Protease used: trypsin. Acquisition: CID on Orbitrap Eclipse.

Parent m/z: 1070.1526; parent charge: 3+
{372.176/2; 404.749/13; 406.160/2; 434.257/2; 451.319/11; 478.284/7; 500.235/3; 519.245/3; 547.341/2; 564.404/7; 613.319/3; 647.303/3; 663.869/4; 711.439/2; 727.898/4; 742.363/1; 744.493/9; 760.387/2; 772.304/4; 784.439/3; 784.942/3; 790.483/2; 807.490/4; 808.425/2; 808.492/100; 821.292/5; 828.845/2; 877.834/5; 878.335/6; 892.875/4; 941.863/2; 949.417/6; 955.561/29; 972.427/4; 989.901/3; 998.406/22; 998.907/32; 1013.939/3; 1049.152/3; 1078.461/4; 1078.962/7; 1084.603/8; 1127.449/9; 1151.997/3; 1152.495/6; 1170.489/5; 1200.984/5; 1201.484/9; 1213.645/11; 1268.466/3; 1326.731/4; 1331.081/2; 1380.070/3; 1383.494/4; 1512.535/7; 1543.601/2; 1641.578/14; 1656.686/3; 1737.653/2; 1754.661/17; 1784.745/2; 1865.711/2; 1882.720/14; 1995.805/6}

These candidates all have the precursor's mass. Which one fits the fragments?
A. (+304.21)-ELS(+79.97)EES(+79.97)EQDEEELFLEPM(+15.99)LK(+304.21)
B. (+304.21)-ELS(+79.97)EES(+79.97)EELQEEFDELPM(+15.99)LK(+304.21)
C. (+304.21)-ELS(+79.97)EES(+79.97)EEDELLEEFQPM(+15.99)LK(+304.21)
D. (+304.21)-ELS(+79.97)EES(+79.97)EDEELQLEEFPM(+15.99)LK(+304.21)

Answer: D ((+304.21)-ELS(+79.97)EES(+79.97)EDEELQLEEFPM(+15.99)LK(+304.21)). Matched b and y fragment ions: 10 for A, 9 for B, 14 for C and 23 for D.

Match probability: 0.99
Fragment matches: internal-EEL (372.176); y(4)++ (404.749); internal-EEF (406.160); b(1) (434.257); y(1) (451.319); y(5)++ (478.284); internal-EELQ (500.235); internal-LEEF (519.245); b(2) (547.341); y(2) (564.404); y(8)++ (663.869); y(3) (711.439); y(9)++ (727.898); y(4)-CH4SO (744.493); y(10)++ (784.439); y(10)++ isotope (784.942); y(4)-H2O (790.483); y(4) (808.492); y(5) (955.561); b(5) (972.427); y(6) (1084.603); b(7)-H3PO4 (1170.489); y(7) (1213.645); b(7) (1268.466); y(8) (1326.731); b(8) (1383.494); b(9) (1512.535); b(10)-H3PO4 (1543.601); b(10) (1641.578); b(11)-H3PO4 (1656.686); b(11) (1754.661); b(12)-H3PO4 (1784.745); b(12) (1882.720); b(13) (1995.805)